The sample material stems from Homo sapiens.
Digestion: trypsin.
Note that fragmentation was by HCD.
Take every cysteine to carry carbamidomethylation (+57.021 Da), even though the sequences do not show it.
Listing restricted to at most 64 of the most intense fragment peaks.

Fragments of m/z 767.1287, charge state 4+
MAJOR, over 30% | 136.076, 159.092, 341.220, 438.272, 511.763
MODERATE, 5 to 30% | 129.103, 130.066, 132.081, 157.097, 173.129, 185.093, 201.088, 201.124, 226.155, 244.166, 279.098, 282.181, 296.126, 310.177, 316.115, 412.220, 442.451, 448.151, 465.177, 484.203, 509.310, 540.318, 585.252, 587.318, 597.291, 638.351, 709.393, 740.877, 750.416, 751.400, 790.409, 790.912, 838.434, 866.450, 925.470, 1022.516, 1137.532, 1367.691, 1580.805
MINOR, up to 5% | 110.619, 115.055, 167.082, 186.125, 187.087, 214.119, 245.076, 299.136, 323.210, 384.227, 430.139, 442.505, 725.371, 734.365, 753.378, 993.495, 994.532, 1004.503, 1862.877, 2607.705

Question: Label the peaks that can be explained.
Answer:
438.272 y4
159.092 imm W
511.763 y10^2+
341.220 y3
136.076 imm Y
709.393 y7
1022.516 y10
244.166 y2
925.470 y9
509.310 y5
838.434 y8
201.124 b2
638.351 y6
185.093 internal-PS
129.103 y1-H2O
740.877 b13^2+
790.912 b14^2+ M+1
465.177 internal-WYD
597.291 b6-H2O
790.409 b14^2+
157.097 internal-PS-CO
226.155 y2-H2O
173.129 a2
279.098 internal-YD
1137.532 y11
201.088 internal-EA
587.318 internal-PYINV
282.181 b3-H2O
316.115 internal-DEA
585.252 internal-PSEAEA
245.076 internal-DE
1004.503 y10-H2O
993.495 b9
323.210 y3-H2O
214.119 internal-NV
167.082 internal-PS-H2O
186.125 internal-NV-CO

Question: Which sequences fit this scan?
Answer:
- ISVDEALQHPYINVWYDPSEAEAPPPK, 99%

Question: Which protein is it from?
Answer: Mitogen-activated protein kinase 8 (MAPK8, P45983), residues 310 to 336.

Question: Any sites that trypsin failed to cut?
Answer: Count: 0.

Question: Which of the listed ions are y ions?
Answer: y2, y3, y4, y5, y6, y7, y8, y9, y10 and y11.